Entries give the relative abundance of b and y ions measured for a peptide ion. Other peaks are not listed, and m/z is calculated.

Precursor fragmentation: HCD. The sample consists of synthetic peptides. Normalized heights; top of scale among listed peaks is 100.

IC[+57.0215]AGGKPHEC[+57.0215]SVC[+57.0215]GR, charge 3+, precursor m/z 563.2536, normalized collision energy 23
246.123 5 y4++
274.122 26 b2
345.159 5 b3
434.176 1 y7++
475.729 2 b9++
551.232 4 y9++
555.745 1 b10++
643.790 3 y11++
672.301 25 y12++
707.819 100 y13++
738.302 2 y6
787.835 17 y14++
1101.456 2 y9

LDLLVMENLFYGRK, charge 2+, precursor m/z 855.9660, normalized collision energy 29
147.113 3 y1
229.118 20 b2
342.202 100 b3
360.235 15 y3
455.286 32 b4
523.299 17 y4
554.355 13 b5
579.292 7 y9++
628.826 13 y10++
670.367 21 y5
685.368 14 y11++
741.911 17 y12++
783.451 9 y6
799.424 5 y13++
897.494 25 y7
928.481 3 b8
1026.537 36 y8
1041.565 4 b9
1157.577 90 y9
1256.646 55 y10
1369.730 11 y11
1482.814 1 y12

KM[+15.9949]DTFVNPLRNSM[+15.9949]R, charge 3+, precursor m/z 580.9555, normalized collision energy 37
175.119 62 y1
276.138 12 b2
391.165 6 b3
445.237 12 y7++
492.212 6 b4
502.259 12 y8++
523.229 6 y4
551.793 19 y9++
625.327 44 y10++
639.281 19 b5
666.840 6 b11++
675.851 88 y11++
710.356 6 b12++
733.364 100 y12++
738.349 19 b6
806.882 19 y13++
852.392 6 b7

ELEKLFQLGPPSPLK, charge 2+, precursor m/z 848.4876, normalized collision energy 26
147.113 12 y1
357.250 38 y3
372.177 12 b3
500.271 12 b4
613.356 50 b5
638.387 88 y6
662.903 38 y12++
695.409 100 y7
727.424 25 y13++
760.424 25 b6
808.493 50 y8
888.483 12 b7
936.551 38 y9
1001.567 25 b8
1058.588 25 b9
1083.620 75 y10
1196.704 50 y11

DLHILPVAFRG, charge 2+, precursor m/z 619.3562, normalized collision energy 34
232.140 1 y2
366.177 100 b3
379.209 1 y3
450.246 2 y4
479.261 34 b4
505.301 25 y9++
549.314 2 y5
561.843 2 y10++
592.345 9 b5
646.367 93 y6
759.451 77 y7
872.535 49 y8
1009.594 4 y9

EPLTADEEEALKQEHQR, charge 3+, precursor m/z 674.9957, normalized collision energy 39
175.119 55 y1
227.103 8 b2
303.178 23 y2
413.220 13 y6++
440.236 57 y3
469.762 8 y7++
505.281 9 y8++
569.279 44 y4
569.802 8 y9++
634.323 18 y10++
697.338 90 y5
698.844 6 y11++
756.358 28 y12++
791.876 22 y13++
792.375 15 b14++
825.433 100 y6
842.400 21 y14++
938.517 82 y7
1009.554 68 y8
1138.596 43 y9
1267.639 16 y10

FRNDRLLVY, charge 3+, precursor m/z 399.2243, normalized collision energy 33
182.081 63 y1
281.150 3 y2
304.177 2 b2
345.178 90 b5++
401.720 52 b6++
418.220 1 b3
458.262 100 b7++
507.796 17 b8++
533.247 14 b4
689.348 1 b5
802.432 3 b6
915.516 7 b7

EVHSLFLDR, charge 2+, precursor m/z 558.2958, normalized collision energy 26
175.119 11 y1
366.177 23 b3
403.230 5 y3
444.240 100 y7++
453.209 7 b4
493.775 14 y8++
550.298 20 y4
566.293 2 b5
663.382 16 y5
713.362 2 b6
750.414 57 y6
887.473 16 y7
941.473 2 b8

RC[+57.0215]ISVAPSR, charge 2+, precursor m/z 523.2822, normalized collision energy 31
175.119 51 y1
317.139 5 b2
344.184 4 b6++
359.204 11 y3
430.241 10 y4
517.255 5 b4
529.309 6 y5
616.324 39 b5
687.361 100 b6
729.425 26 y7
871.445 37 b8
889.456 58 y8

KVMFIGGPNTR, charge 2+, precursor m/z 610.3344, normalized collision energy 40
175.119 73 y1
228.171 11 b2
276.167 9 y2
359.211 9 b3
487.262 11 y4
506.280 2 b4
544.284 18 y5
546.287 11 y10++
601.305 96 y6
714.389 60 y7
861.458 58 y8
992.498 100 y9
1091.567 24 y10

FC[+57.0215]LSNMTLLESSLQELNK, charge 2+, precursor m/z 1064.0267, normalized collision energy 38
147.113 13 y1
261.156 37 y2
308.106 100 b2
374.240 29 y3
421.190 17 b3
503.282 33 y4
508.222 6 b4
622.265 2 b5
631.341 28 y5
744.425 14 y6
753.306 2 b6
831.457 15 y7
918.489 31 y8
1047.532 25 y9
1160.616 23 y10
1273.700 12 y11
1374.747 15 y12